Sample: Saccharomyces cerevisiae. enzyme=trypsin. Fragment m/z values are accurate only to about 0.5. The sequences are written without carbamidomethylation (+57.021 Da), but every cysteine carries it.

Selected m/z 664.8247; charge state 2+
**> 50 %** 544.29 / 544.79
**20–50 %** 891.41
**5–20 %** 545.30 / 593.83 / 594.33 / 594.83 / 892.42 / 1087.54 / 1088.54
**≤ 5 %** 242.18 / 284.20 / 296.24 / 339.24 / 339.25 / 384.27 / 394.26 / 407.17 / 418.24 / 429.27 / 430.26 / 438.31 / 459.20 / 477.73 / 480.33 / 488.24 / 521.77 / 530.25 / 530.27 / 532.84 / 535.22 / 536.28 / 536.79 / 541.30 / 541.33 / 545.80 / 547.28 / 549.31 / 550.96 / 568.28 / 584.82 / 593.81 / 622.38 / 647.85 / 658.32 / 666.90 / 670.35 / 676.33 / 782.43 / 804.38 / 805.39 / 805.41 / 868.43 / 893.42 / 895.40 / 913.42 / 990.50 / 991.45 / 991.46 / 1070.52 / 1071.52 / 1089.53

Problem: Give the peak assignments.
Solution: 547.28 y4; 676.33 y5; 804.38 y6; 891.41 y7; 1087.54 y9; 544.29 y9++; 593.83 y10++; 339.25 b4; 530.25 y4-NH3; 658.32 y5-H2O; 805.39 y6 iso1; 892.42 y7 iso1; 1088.54 y9 iso1

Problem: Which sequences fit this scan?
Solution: AAVPVSQEENER (firm, 99%)

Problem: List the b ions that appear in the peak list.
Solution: b4.